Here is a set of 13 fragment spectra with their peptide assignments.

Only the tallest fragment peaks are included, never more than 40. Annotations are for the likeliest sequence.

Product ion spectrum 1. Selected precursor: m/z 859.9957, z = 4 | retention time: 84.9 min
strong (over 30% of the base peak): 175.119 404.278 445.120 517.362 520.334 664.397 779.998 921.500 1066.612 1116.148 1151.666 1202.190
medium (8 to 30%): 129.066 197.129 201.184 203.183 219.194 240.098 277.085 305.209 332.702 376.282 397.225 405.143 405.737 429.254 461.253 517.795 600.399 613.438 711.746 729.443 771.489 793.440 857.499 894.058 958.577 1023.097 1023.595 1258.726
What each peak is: y1 +R (175.119); y5 (613.438); y10++ (779.998); y10+++ (520.334); y12++ +LD (894.058); y13++ +E (958.577); y14++ +E (1023.097); y15++ +S (1066.612); y16++ +V (1116.148); y17++ +A (1151.666); y18++ +T (1202.190); y19++ +L (1258.726); b1 +[iTRAQ8plex]-V (404.278); b2 +L (517.362); b3 +M[Oxidation] (664.397); b4 +E (793.440); b5 +Q (921.500); y10-NH3++ (771.489); b3-CH4SO (600.399); b4-CH4SO (729.443); b5-CH4SO (857.499); a1 (376.282); M[Oxidation]E internal (277.085); M[Oxidation]EQ internal (405.143); tag ion (305.209); y14++ iso1 (1023.595)
Peptide call: [iTRAQ8plex]-VLM[Oxidation]EQLTAVSEELDVRK[iTRAQ8plex]EEVLILR (99%)
Precursor mass error: +1.9 ppm
Protein match: Unconventional myosin-Va (Myo5a, Q9QYF3)
Measured neutral mass: 3435.954 Da

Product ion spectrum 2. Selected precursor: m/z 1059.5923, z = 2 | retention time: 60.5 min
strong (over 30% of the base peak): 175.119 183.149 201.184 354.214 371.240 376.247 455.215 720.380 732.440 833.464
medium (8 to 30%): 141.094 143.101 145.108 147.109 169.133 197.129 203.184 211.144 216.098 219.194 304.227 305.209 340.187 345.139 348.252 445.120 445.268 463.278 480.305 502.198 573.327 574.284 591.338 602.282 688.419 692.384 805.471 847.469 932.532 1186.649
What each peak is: y1 +R (175.119); y3 +PV (371.240); y6 +FIT (732.440); y7 +D (847.469); y10 +PIE (1186.649); b1 +[iTRAQ8plex]-A (376.247); b2 +S (463.278); b3 +Q (591.338); b4 +E (720.380); b5 +L (833.464); b6 +V (932.532); y3-NH3 (354.214); b2-H2O (445.268); b3-H2O (573.327); a1 (348.252); a4 (692.384); a5 (805.471); VP-CO internal (169.133); PI-CO internal (183.149); VP internal (197.129); PI internal (211.144); SQ internal (216.098); PIE internal (340.187); SQE internal (345.139); PIED internal (455.215); PIEDF internal (602.282); tag ion (305.209)
Peptide call: [iTRAQ8plex]-ASQELVPIEDFITPVR (99%)
Precursor mass error: +1.2 ppm
Protein match: Large ribosomal subunit protein mL40 (Mrpl40, P83565)
Measured neutral mass: 2117.170 Da

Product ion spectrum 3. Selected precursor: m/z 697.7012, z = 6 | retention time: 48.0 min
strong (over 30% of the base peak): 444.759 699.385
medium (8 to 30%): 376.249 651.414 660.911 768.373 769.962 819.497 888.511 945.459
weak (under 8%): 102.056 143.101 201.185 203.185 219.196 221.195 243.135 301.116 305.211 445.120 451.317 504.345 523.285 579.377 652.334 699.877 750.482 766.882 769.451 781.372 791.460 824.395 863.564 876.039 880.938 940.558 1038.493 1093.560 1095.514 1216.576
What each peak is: y1 +K[iTRAQ8plex] (451.317); y2 +Q (579.377); y4 +PD (791.460); y5 +P (888.511); y5++ (444.759); y6++ +K[iTRAQ8plex] (660.911); y8++ +FA (769.962); y9++ +V (819.497); y10++ +I (876.039); y11++ +E (940.558); b1 +[iTRAQ8plex]-A (376.249); b2 +M[Oxidation] (523.285); b3 +E (652.334); b4 +E (781.372); LE internal (243.135); GEN internal (301.116); AK[iTRAQ8plex] internal (504.345); FAK[iTRAQ8plex] internal (651.414); VFAK[iTRAQ8plex] internal (750.482); Imm-E (102.056); tag ion (305.211)
Peptide call: [iTRAQ8plex]-AM[Oxidation]EEM[Oxidation]NGK[iTRAQ8plex]DLEGENIEIVFAK[iTRAQ8plex]PPDQK[iTRAQ8plex] (90%)
Precursor mass error: -11.3 ppm
Measured neutral mass: 4180.164 Da

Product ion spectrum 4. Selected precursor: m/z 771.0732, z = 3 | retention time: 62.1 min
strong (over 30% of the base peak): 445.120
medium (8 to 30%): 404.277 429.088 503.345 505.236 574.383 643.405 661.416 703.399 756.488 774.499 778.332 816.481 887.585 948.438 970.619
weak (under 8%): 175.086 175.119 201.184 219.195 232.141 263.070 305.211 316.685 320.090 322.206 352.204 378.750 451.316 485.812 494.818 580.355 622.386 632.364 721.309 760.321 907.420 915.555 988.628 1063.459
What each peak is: y1 +R (175.119); y2 +G (232.141); y5 +GSE (505.236); y7 +SE (721.309); y8 +G (778.332); y10 +GI (948.438); y11 +D (1063.459); b1 +[iTRAQ8plex]-V (404.277); b2 +V (503.345); b3 +A (574.383); b4 +S (661.416); b5 +L (774.499); b6 +L (887.585); b7 +T (988.628); y8-H2O (760.321); b4-H2O (643.405); b5-H2O (756.488); b7-H2O (970.619); M[Oxidation]D internal (263.070); M[Oxidation]DG internal (320.090); tag ion (305.211)
Peptide call: [iTRAQ8plex]-VVASLLTLM[Oxidation]DGIGSEGSEGR (99%)
Precursor mass error: -2.9 ppm
Protein match: AFG2 AAA ATPase homolog A (Afg2a, A0A8I6A2A6)
Measured neutral mass: 2310.198 Da

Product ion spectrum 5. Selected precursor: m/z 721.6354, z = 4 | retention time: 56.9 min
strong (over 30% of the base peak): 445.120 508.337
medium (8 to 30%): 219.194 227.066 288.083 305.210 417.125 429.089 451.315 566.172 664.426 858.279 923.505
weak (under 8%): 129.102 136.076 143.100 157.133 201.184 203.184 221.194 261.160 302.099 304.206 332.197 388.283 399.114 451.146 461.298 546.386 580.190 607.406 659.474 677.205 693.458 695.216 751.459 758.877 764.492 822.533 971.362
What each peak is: y1 +K[iTRAQ8plex] (451.315); y2 +G (508.337); y3 +V (607.406); y3++ (304.206); y4 +G (664.426); y5 +S (751.459); y7 +GD (923.505); b3 +[Acetyl]-SDG (302.099); b4 +D (417.125); b5 +Y (580.190); b6 +D (695.216); b7 +Y (858.279); b8 +L (971.362); b10++ +IK[iTRAQ8plex] (758.877); b2-H2O (227.066); b4-H2O (399.114); b6-H2O (677.205); FL internal (261.160); DGD internal (288.083); FLA internal (332.197); DGDY internal (451.146); IK[iTRAQ8plex] internal (546.386); LIK[iTRAQ8plex] internal (659.474); IK[iTRAQ8plex]F internal (693.458); K[iTRAQ8plex]FLA internal (764.492); YLIK[iTRAQ8plex] internal (822.533); Imm-Y (136.076); tag ion (305.210)
Peptide call: [Acetyl]-SDGDYDYLIK[iTRAQ8plex]FLALGDSGVGK[iTRAQ8plex] (99%)
Precursor mass error: -1.3 ppm
Protein match: Ras-related protein Rab-27A (Rab27a, P23640)
Measured neutral mass: 2882.512 Da

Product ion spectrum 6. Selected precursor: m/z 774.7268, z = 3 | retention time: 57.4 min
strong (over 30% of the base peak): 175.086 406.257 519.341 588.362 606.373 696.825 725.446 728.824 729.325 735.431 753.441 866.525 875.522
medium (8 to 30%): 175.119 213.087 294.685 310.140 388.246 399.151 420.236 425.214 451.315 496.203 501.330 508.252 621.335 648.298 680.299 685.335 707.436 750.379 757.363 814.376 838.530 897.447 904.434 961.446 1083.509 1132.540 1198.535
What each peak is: y1 +R (175.119); y3 +SY (425.214); y5 +LM[Oxidation] (685.335); y6 +E (814.376); y7 +F (961.446); y11++ (680.299); y12++ +P (728.824); b1 +[iTRAQ8plex]-T (406.257); b2 +I (519.341); b3 +S (606.373); b4 +F (753.441); b5 +I (866.525); y4-CH4SO (508.252); y5-CH4SO (621.335); y6-CH4SO (750.379); y7-CH4SO (897.447); y9-CH4SO (1083.509); y10-CH4SO (1198.535); y11-CH4SO++ (648.298); y12-CH4SO++ (696.825); b2-H2O (501.330); b3-H2O (588.362); b4-H2O (735.431); a4 (725.446); a5 (838.530); PD internal (213.087); PPD internal (310.140); PDGE internal (399.151); PPDGE internal (496.203); y12++ iso1 (729.325)
Peptide call: [iTRAQ8plex]-TISFIPPDGEFELM[Oxidation]SYR (99%)
Precursor mass error: +1.3 ppm
Protein match: AP-1 complex subunit mu-1 (Ap1m1, Q32Q06)
Measured neutral mass: 2321.159 Da

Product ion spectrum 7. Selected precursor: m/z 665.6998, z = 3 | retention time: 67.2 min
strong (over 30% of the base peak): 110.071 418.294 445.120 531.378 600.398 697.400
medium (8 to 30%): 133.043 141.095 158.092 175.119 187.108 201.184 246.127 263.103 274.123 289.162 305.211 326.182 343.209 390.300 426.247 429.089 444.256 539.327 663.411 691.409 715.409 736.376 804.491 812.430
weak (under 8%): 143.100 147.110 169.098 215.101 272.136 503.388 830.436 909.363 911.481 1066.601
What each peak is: y1 +R (175.119); y3 +PA (343.209); y4 +T (444.256); y7 +GTL (715.409); y8 +D (830.436); b1 +[iTRAQ8plex]-I (418.294); b2 +L (531.378); b3 +C[Carbamidomethyl] (691.409); b4 +L (804.491); b6 +FD (1066.601); y1-NH3 (158.092); y3-NH3 (326.182); y4-H2O (426.247); y5-H2O (539.327); y7-H2O (697.400); y8-H2O (812.430); y9-H2O (911.481); a1 (390.300); a2 (503.388); a3 (663.411); PA internal (169.098); DV-CO internal (187.108); DV internal (215.101); LC[Carbamidomethyl]-CO internal (246.127); FD internal (263.103); LC[Carbamidomethyl] internal (274.123); Imm-C(cam) (133.043); tag ion (305.211)
Peptide call: [iTRAQ8plex]-ILC[Carbamidomethyl]LFDVDGTLTPAR (99%)
Precursor mass error: -1.9 ppm
Protein match: Phosphomannomutase (Pmm1, A6HT35)
Measured neutral mass: 1994.078 Da

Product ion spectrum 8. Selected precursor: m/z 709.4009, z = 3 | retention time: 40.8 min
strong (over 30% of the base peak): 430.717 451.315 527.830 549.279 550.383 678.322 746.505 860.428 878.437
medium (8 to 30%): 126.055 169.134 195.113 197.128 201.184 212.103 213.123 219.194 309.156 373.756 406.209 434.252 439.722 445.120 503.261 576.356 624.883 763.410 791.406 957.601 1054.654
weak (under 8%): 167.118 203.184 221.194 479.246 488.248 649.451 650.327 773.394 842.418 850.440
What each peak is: y1 +K[iTRAQ8plex] (451.315); y2 +V (550.383); y3 +V (649.451); y4 +P (746.505); y4++ (373.756); y6 +PN (957.601); y7 +P (1054.654); y7++ (527.830); y8++ +P (576.356); y9++ +P (624.883); b1 +[iTRAQ8plex]-E (434.252); b2 +D (549.279); b3 +E (678.322); b4 +I (791.406); b5 +S (878.437); b4-H2O (773.394); b5-H2O (860.428); a3 (650.327); a4 (763.410); a5 (850.440); PP-CO internal (167.118); PV-CO internal (169.134); PP internal (195.113); PV internal (197.128); PN internal (212.103); PPN internal (309.156); PPPN internal (406.209); PPPPN internal (503.261)
Peptide call: [iTRAQ8plex]-EDEISPPPPNPVVK[iTRAQ8plex] (99%)
Precursor mass error: -3.4 ppm
Protein match: cAMP-dependent protein kinase type I-alpha regulatory subunit (Prkar1a, P09456)
Measured neutral mass: 2125.181 Da

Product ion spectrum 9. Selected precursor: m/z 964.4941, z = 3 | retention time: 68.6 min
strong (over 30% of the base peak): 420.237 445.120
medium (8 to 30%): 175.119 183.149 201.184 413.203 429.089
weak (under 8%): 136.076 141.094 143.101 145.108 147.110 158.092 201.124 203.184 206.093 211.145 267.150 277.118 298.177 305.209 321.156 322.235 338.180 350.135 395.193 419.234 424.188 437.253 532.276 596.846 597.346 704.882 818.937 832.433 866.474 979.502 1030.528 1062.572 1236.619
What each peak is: y1 +R (175.119); y2 +Y (338.180); y3 +V (437.253); y8 (866.474); y11++ +LGR (596.846); y13++ +SE (704.882); y15++ +VE (818.937); y18++ +FFE (1030.528); y22++ (1236.619); b1 +[iTRAQ8plex]-D (420.237); b5 (832.433); b6 +F (979.502); y1-NH3 (158.092); y2-NH3 (321.156); y3-H2O (419.234); y10-NH3 (1062.572); PL-CO internal (183.149); LS internal (201.124); PL internal (211.145); FE internal (277.118); PLS internal (298.177); SDF internal (350.135); PLSD internal (413.203); FFE internal (424.188); Imm-Y (136.076); tag ion (305.209); y11++ iso1 (597.346)
Peptide call: [iTRAQ8plex]-DPLSDFFEVESELGRGATSIVYR (90%)
Precursor mass error: -1.8 ppm
Protein match: Calcium/calmodulin-dependent protein kinase type IV (Camk4, P13234)
Measured neutral mass: 2890.460 Da

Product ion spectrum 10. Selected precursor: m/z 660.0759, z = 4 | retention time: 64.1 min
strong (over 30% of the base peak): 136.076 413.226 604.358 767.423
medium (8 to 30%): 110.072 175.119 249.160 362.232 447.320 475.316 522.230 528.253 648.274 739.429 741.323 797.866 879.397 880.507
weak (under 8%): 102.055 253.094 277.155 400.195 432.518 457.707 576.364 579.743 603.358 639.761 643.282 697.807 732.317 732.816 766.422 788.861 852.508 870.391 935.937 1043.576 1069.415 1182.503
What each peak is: y1 +R (175.119); y3 +HT (413.226); y4 +D (528.253); y5 +D (643.282); y6++ +R (400.195); y7++ +D (457.707); y8++ +E (522.230); y9++ +D (579.743); y10++ +H (648.274); y10+++ (432.518); y11++ +V (697.807); y12++ +S (741.323); y13++ +L (797.866); y14++ +Y (879.397); y15++ +L (935.937); b1 +[iTRAQ8plex]-G (362.232); b2 +L (475.316); b3 +E (604.358); b4 +Y (767.423); b5 +L (880.507); b6 +Y (1043.576); y10-NH3++ (639.761); y12-H2O++ (732.317); y12-NH3++ (732.816); y13-H2O++ (788.861); y14-H2O++ (870.391); a2 (447.320); a3 (576.364); a4 (739.429); a5 (852.508); YL-CO internal (249.160); HD internal (253.094); YL internal (277.155); Imm-E (102.055); Imm-H (110.072); Imm-Y (136.076)
Peptide call: [iTRAQ8plex]-GLEYLYLSVHDEDRDDHTR (99%)
Precursor mass error: -1.1 ppm
Measured neutral mass: 2636.274 Da

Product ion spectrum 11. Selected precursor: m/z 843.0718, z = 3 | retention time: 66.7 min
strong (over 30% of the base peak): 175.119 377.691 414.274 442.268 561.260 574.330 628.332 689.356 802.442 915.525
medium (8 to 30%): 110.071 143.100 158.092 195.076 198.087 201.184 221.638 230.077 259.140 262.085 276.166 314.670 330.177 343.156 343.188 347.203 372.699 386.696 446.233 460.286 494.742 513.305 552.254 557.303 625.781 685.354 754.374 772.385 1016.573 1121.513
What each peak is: y1 +R (175.119); y2 +T (276.166); y3 +A (347.203); y4 +L (460.286); y5 +N (574.330); y6 +D (689.356); y7 +L (802.442); y8 +I (915.525); y9 +T (1016.573); b1 +[iTRAQ8plex]-H (442.268); b1++ (221.638); b2 +A (513.305); b3 +D (628.332); b3++ (314.670); b4 +G (685.354); b5 +S (772.385); b5++ (386.696); b8 +FSD (1121.513); b8++ (561.260); b9++ +E (625.781); y1-NH3 (158.092); y2-NH3 (259.140); y3-NH3 (330.177); y5-NH3 (557.303); b5-H2O (754.374); b5-H2O++ (377.691); b7-H2O++ (494.742); b8-H2O++ (552.254); a1 (414.274); DN internal (230.077); M[Oxidation]N internal (262.085); LDN internal (343.156); Imm-H (110.071)
Peptide call: [iTRAQ8plex]-HADGSFSDEM[Oxidation]NTILDNLATR (99%)
Precursor mass error: -1.1 ppm
Protein match: Pro-glucagon (Gcg, P06883)
Measured neutral mass: 2526.194 Da

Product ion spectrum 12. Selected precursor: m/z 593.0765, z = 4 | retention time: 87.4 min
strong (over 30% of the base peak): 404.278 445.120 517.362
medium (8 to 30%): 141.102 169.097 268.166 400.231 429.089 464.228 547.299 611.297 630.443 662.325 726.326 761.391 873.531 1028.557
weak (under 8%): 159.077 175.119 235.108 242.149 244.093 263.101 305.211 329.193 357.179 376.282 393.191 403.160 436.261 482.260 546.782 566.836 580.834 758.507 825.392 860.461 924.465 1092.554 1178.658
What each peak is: y1 +R (175.119); y3 +AM[Oxidation] (393.191); y4 +A (464.228); y5 +F (611.297); y6 +D (726.326); y7 +V (825.392); y8 +V (924.465); y10 +PA (1092.554); y10++ (546.782); b1 +[iTRAQ8plex]-V (404.278); b2 +I (517.362); b3 +L (630.443); b4 +Q (758.507); b5 +D (873.531); b8 +FTG (1178.658); y3-CH4SO (329.193); y4-CH4SO (400.231); y5-CH4SO (547.299); y6-CH4SO (662.325); y7-CH4SO (761.391); y8-CH4SO (860.461); y10-CH4SO (1028.557); a1 (376.282); VPA internal (268.166); LQD internal (357.179); PAVVD internal (482.260); tag ion (305.211)
Peptide call: [iTRAQ8plex]-VILQDFTGVPAVVDFAAM[Oxidation]R (99%)
Precursor mass error: +0.1 ppm
Protein match: Cytoplasmic aconitate hydratase (Aco1, Q63270)
Measured neutral mass: 2368.277 Da

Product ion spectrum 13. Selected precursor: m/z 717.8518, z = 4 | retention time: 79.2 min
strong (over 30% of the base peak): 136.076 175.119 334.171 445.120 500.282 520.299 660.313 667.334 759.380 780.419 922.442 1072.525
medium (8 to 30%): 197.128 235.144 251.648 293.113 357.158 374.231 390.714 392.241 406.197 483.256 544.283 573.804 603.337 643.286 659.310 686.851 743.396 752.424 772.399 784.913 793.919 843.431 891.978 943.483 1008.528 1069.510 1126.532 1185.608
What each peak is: y1 +R (175.119); y4 +PVE (500.282); y5 +C[Carbamidomethyl] (660.313); y6 +V (759.380); y7 +Y (922.442); y8 +F (1069.510); y9 +G (1126.532); b1 +[iTRAQ8plex]-S (392.241); b2 +Q (520.299); b3 +M[Oxidation] (667.334); b4 +I (780.419); b5 +Y (943.483); b6 +E (1072.525); b7 +I (1185.608); y4-NH3 (483.256); y5-NH3 (643.286); b3-CH4SO (603.337); b6-CH4SO (1008.528); a4 (752.424); PV internal (197.128); YE internal (293.113); VC[Carbamidomethyl]P internal (357.158); IYE internal (406.197); Imm-Y (136.076)
Peptide call: [iTRAQ8plex]-SQM[Oxidation]IYEIIDNSQGFYVC[Carbamidomethyl]PVER (99%)
Precursor mass error: +0.1 ppm
Measured neutral mass: 2867.378 Da

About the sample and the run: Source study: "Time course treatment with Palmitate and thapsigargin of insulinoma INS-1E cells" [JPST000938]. Sample organism: Rattus rattus. Proteins were subjected to digestion with trypsin. MS instrument: LTQ Orbitrap Velos | fragmentation: HCD.